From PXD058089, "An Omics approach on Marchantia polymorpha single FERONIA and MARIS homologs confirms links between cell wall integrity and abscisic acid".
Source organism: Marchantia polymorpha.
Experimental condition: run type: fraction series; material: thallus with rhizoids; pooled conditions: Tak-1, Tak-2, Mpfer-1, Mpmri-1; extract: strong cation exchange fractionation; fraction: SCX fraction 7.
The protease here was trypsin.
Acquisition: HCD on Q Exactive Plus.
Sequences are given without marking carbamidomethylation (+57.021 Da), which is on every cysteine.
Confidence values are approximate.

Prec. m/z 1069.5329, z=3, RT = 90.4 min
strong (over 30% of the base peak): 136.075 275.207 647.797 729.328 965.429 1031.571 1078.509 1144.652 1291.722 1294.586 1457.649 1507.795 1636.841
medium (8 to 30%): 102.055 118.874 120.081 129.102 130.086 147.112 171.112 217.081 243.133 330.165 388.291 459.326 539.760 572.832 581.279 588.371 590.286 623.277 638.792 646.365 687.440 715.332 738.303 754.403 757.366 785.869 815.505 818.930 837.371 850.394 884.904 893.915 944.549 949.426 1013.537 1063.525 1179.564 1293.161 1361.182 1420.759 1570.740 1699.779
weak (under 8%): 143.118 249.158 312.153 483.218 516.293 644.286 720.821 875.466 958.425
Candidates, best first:
1. VAEDAHDVQLTDYIESEFLSEQVEAIKK (99%)
Modified residues: none
Chemical formula: C141H220N34O51
Theoretical neutral mass: 3205.5667 Da
Cleavages seen: 23 of 27
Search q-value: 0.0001
Neutral mass: 3205.577 Da
Residues the ladder does not order: V1-A2, E3-A5, S20-E21
Fragment ions: 102.06 -> immonium E; 120.08 -> immonium F; 129.10 -> y1-H2O; 130.09 -> y1-NH3; 136.08 -> immonium Y; 143.12 -> a2; 147.11 -> y1; 171.11 -> b2; 217.08 -> int TD; 243.13 -> int IE; 275.21 -> y2; 312.15 -> int LTD-H2O; 330.17 -> int LTD; 388.29 -> y3; 459.33 -> y4; 483.22 -> b9^2; 516.29 -> y9^2; 539.76 -> b10^2; 572.83 -> y10^2; 581.28 -> b11-H2O^2; 588.37 -> y5; 590.29 -> b11^2; 623.28 -> b6; 638.79 -> b12-H2O^2; 646.37 -> y11^2; 647.80 -> b12^2; 687.44 -> y6; 720.82 -> b13-NH3^2; 729.33 -> b13^2; 738.30 -> b7; 754.40 -> y13^2; 785.87 -> b14^2; 815.51 -> y7; 818.93 -> y14^2; 837.37 -> b8; 850.39 -> b15^2; 875.47 -> y15^2; 884.90 -> b16-H2O^2; 893.92 -> b16^2; 949.43 -> b17-H2O^2; 958.43 -> b17^2; 965.43 -> b9; 1031.57 -> y9; 1063.53 -> p-H2O^3; 1078.51 -> b10; 1144.65 -> y10; 1179.56 -> b11; 1291.72 -> y11; 1294.59 -> b12; 1361.18 -> y23^2; 1420.76 -> y12; 1457.65 -> b13; 1507.80 -> y13; 1570.74 -> b14; 1636.84 -> y14; 1699.78 -> b15